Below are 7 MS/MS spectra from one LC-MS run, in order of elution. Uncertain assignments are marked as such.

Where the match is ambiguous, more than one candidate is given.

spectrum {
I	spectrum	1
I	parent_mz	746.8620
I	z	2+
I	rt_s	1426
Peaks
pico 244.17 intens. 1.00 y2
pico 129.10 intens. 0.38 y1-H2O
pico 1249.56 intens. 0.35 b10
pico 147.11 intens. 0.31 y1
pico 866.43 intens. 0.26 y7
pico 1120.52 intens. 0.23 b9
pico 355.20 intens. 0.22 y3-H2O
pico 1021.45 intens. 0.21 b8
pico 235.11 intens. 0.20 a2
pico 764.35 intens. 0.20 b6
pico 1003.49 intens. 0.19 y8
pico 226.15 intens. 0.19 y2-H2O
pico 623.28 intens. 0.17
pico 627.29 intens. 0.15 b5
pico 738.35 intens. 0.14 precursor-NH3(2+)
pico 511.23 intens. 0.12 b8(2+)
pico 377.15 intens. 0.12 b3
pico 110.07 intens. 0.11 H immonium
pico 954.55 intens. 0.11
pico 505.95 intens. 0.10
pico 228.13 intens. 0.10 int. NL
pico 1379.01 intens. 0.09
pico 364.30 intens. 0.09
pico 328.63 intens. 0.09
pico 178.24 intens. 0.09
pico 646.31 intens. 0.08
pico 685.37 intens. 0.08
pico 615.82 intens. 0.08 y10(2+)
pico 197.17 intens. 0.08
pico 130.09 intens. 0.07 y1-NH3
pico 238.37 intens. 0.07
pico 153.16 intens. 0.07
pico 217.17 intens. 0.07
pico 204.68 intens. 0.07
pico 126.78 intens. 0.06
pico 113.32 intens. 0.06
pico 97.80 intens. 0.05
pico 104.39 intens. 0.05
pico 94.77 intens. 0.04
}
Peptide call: DFNLHHQEVEPK - 0.99
Mass error: -0.8 ppm | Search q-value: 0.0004 | Termini: one end was not made by the enzyme | Order not shown by the fragments: D1-F2, Q7-E8

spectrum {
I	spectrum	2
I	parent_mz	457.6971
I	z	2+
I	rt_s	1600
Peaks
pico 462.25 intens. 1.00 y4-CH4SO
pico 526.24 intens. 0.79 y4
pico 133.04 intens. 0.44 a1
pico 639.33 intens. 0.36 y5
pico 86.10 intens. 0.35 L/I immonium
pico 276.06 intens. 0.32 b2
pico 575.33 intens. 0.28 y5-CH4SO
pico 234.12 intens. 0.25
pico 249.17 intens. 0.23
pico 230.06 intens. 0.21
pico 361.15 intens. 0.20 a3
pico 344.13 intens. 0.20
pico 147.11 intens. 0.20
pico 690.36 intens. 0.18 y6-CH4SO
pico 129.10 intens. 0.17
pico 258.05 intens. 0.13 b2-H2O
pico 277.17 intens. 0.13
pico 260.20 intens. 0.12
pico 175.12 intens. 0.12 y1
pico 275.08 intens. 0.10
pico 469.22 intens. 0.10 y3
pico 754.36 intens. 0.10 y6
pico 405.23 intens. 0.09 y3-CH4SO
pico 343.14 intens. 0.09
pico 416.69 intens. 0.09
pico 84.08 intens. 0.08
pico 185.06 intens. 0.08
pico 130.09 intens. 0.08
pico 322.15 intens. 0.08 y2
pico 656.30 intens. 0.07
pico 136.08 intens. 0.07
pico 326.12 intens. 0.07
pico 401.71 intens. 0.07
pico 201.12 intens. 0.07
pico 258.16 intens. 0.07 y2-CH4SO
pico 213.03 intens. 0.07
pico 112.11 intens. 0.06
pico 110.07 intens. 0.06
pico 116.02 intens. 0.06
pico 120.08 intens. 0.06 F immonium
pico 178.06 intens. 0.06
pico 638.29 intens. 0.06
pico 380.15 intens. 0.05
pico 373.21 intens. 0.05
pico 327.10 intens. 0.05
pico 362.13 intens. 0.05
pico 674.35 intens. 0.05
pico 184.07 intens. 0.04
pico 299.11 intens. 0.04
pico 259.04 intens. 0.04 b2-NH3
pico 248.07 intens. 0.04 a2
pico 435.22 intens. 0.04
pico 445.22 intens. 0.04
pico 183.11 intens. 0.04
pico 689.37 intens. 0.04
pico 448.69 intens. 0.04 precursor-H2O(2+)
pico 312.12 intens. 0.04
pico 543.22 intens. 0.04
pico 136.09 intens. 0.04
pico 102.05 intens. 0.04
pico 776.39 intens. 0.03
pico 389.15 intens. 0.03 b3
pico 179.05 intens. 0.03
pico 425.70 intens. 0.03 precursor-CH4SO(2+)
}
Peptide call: C[+57.0215]N[+0.9840]IGFM[+15.9949]R - 0.99
Mass error: +1.1 ppm | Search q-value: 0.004 | Order not shown by the fragments: none

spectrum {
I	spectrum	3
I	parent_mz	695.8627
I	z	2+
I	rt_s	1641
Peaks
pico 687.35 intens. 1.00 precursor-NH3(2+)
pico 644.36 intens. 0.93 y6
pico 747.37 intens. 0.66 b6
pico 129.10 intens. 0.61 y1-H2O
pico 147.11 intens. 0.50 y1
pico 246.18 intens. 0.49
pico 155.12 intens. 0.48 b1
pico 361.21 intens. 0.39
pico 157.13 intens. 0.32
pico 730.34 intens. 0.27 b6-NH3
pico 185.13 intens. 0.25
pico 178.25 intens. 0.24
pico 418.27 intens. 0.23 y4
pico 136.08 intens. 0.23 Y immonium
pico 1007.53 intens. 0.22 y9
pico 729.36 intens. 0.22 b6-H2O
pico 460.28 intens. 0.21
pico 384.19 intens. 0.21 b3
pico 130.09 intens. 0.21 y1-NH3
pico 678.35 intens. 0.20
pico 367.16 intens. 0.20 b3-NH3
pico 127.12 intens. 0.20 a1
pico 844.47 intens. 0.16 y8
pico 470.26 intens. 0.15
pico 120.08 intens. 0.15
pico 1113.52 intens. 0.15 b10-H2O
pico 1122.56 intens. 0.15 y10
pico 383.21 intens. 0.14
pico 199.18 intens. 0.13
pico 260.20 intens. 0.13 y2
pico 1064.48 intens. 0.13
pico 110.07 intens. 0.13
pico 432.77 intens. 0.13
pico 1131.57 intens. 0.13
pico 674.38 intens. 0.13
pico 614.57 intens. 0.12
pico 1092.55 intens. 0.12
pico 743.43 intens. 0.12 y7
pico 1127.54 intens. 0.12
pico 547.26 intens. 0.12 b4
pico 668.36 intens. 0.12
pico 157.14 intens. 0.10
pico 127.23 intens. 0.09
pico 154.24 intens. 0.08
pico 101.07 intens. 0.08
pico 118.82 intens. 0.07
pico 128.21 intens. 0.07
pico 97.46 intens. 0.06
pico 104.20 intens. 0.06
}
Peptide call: [+26.0157]-KNDYTVPEGTIK - 0.90
Mass error: -2.3 ppm | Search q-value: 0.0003 | Order not shown by the fragments: P7-E8, G9-T10

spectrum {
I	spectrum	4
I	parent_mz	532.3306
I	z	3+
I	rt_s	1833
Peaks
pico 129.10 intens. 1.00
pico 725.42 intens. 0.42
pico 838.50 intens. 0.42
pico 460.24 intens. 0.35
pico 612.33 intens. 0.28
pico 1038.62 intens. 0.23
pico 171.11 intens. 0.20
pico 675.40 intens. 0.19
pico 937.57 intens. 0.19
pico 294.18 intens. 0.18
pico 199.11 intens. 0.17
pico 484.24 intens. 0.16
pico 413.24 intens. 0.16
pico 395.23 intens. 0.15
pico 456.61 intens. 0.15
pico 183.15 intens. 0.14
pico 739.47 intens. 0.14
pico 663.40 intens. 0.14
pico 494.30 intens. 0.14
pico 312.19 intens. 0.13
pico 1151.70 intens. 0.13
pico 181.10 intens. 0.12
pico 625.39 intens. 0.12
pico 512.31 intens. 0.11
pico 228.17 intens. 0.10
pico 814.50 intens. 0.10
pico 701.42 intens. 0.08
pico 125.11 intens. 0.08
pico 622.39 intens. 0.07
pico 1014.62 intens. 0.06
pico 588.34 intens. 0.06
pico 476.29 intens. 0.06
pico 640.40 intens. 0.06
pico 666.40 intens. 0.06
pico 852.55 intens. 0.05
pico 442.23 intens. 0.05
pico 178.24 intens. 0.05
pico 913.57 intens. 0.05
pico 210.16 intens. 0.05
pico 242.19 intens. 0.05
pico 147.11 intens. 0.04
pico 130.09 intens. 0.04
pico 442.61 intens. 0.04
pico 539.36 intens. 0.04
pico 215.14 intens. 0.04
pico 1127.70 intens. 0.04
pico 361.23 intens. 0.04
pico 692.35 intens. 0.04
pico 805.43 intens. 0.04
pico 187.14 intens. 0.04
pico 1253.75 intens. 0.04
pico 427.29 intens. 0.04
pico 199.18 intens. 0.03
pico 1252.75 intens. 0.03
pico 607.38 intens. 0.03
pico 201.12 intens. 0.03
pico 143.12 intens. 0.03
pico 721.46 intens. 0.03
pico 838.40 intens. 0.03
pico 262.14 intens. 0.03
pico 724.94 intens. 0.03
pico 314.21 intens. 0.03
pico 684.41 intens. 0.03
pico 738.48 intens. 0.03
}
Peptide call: unassigned

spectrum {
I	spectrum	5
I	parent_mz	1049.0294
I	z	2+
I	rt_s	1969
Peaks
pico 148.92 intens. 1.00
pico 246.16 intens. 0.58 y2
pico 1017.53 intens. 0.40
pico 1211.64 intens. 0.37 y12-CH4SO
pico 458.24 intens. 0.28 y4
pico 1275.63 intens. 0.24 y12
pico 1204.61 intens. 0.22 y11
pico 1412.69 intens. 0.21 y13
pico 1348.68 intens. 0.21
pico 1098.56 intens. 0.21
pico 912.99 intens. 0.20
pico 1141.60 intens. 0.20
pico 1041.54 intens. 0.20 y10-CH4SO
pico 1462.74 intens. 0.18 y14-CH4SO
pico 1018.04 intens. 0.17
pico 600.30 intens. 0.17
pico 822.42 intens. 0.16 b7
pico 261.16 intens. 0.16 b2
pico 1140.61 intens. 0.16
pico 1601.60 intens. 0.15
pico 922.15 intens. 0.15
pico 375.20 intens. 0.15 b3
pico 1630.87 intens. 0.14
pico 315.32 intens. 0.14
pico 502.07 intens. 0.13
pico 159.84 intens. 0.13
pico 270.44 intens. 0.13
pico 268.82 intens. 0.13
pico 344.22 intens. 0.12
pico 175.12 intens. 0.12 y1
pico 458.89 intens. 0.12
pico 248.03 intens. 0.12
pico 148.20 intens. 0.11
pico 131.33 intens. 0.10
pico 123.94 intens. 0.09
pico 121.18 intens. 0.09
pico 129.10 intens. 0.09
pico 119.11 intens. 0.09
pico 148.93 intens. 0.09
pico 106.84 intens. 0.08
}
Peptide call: IFNPVNHAVTSQM[+15.9949]IAPDAR - 0.90
Mass error: -1.5 ppm | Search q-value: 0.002 | Termini: one end was not made by the enzyme | Order not shown by the fragments: I1-F2, P4-N6, V9-A15, P16-D17

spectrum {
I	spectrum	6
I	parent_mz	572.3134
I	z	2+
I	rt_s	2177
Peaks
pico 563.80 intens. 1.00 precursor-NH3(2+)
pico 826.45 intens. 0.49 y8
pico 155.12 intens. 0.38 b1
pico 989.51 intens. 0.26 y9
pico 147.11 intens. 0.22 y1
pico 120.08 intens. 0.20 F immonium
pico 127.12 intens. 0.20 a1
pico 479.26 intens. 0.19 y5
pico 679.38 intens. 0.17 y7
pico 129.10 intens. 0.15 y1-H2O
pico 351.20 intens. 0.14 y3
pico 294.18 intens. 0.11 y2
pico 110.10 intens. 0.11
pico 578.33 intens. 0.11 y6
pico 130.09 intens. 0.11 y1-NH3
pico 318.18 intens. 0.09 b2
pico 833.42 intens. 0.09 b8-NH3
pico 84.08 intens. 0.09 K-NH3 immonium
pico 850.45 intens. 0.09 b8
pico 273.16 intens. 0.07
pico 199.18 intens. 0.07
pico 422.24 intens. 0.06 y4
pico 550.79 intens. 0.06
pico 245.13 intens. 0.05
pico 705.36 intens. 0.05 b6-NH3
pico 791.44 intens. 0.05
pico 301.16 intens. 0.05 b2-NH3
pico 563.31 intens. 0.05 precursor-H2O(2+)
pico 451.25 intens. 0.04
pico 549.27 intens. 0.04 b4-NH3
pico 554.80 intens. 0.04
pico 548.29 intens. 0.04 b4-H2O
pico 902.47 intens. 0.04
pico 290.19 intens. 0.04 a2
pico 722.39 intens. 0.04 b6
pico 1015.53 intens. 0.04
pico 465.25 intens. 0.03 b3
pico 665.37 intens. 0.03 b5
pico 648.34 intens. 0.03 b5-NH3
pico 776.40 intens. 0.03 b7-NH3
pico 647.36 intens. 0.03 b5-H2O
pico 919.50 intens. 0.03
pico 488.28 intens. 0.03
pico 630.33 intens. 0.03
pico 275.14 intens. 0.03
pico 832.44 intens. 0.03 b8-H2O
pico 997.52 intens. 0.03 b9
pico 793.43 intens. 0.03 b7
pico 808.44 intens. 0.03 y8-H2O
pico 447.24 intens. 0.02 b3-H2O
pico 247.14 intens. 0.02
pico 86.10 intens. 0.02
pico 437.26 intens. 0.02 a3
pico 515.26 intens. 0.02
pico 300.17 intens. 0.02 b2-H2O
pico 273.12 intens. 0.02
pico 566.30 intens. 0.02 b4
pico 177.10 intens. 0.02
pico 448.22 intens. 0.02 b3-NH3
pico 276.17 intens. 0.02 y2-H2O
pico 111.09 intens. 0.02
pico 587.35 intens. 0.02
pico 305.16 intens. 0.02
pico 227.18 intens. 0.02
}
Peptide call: [+26.0157]-KYFTVGAGFK - 0.90
Mass error: -0.2 ppm | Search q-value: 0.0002 | Order not shown by the fragments: none

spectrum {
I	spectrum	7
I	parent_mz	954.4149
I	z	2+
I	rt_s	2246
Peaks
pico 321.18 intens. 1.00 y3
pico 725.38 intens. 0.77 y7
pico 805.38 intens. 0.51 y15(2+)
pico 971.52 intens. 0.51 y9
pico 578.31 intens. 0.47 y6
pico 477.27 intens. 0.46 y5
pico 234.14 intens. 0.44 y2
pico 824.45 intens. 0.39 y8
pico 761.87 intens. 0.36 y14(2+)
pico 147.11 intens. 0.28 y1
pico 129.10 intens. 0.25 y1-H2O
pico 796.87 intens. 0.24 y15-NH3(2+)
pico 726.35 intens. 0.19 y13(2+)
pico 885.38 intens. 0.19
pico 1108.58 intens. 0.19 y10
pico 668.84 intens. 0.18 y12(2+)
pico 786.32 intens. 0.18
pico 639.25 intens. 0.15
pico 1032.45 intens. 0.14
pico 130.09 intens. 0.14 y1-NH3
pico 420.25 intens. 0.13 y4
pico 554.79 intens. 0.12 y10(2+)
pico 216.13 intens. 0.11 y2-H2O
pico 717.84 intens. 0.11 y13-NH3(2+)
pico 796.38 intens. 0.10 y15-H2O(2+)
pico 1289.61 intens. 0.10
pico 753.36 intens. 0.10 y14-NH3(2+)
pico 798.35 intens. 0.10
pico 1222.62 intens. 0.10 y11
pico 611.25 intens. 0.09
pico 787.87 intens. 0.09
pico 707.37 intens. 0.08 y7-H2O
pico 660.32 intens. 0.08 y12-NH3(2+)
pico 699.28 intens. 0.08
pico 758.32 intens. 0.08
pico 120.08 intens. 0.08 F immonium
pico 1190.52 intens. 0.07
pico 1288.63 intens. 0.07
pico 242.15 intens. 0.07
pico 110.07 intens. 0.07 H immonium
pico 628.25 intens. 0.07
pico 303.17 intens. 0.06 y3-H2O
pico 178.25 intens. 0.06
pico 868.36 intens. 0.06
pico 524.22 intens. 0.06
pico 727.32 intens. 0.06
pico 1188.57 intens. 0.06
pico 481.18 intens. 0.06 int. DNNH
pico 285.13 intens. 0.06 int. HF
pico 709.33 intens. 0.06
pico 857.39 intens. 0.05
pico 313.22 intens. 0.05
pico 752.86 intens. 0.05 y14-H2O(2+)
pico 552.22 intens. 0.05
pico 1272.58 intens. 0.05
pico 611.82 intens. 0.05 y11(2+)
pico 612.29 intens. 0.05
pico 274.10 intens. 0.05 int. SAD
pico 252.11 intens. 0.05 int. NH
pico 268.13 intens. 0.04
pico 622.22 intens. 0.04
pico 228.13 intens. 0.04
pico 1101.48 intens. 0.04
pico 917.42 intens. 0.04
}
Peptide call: FC[+47.9847]SADNNHFVFTGVSSK - 0.90
Mass error: -0.2 ppm | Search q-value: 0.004 | Order not shown by the fragments: F1-C2

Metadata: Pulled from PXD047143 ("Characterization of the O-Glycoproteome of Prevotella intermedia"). Sample: Prevotella intermedia ATCC 25611 = DSM 20706. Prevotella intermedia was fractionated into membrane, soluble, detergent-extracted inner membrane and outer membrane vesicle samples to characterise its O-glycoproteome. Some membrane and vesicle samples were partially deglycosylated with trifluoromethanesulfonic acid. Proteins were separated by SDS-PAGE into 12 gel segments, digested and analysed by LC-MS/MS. The sample: strain: ATCC 25611. Enzyme used for proteolysis: trypsin. The mass spectrometer used for acquisition was Orbitrap Fusion Lumos.